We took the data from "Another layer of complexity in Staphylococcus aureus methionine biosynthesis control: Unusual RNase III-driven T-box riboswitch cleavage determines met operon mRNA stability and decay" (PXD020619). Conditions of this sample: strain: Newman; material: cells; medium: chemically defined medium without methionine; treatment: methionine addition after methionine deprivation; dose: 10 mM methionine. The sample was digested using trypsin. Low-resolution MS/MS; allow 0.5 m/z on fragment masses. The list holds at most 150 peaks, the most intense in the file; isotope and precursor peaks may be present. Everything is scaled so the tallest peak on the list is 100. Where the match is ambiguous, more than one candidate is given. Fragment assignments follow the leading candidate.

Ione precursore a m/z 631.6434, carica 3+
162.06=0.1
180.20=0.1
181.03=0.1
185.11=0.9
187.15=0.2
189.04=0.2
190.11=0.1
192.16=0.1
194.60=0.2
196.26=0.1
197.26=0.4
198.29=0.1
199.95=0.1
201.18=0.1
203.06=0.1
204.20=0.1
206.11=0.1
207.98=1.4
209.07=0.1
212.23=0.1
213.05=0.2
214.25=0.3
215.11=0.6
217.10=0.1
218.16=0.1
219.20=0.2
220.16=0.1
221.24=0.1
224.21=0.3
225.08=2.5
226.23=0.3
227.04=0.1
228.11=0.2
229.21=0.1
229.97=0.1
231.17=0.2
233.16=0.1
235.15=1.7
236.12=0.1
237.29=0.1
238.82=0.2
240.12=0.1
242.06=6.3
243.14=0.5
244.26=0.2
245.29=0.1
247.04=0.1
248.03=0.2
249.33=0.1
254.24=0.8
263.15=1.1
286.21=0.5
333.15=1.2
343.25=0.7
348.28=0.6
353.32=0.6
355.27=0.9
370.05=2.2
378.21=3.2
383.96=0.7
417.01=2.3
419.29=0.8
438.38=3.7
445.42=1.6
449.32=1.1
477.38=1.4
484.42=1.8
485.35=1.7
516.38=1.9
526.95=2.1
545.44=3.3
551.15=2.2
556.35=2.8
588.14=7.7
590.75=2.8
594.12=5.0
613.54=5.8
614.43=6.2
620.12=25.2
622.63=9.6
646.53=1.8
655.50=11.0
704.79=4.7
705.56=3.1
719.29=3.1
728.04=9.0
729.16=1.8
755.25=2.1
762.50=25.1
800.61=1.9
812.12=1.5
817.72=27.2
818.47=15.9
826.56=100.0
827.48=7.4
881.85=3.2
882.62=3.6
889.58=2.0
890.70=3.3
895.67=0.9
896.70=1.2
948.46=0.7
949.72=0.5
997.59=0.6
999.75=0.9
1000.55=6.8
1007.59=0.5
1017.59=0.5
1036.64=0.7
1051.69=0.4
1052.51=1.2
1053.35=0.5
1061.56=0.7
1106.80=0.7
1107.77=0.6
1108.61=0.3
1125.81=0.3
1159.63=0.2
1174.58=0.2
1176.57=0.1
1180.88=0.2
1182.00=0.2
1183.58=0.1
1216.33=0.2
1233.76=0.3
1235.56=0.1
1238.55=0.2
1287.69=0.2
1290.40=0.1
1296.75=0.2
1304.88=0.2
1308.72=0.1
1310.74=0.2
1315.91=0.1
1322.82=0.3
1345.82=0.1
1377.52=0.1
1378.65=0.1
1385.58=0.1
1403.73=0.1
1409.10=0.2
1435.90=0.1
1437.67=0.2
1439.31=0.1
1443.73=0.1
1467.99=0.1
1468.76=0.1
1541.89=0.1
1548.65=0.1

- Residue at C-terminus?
  Arginine [R].

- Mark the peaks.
  556.35 y(4)+, 719.29 y(5)+ +Y, 417.01 y(6)++ +L, 889.58 y(7)+ +G, 526.95 y(8)++ +Y, 590.75 y(9)++ +Q, 655.50 y(10)++ +E, 704.79 y(11)++ +V, 762.50 y(12)++ +D, 826.56 y(13)++ +Q, 890.70 y(14)++ +Q, 594.12 y(14)+++, 242.06 b(2)+ +LQ, 370.05 b(3)+ +Q, 225.08 b(2)-NH3+, 817.72 y(13)-H2O++ or y(13)-NH3++

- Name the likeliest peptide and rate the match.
  #1 LQQDVEQYGLYHAYR(+10), 0.99

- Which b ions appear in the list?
  b2 and b3.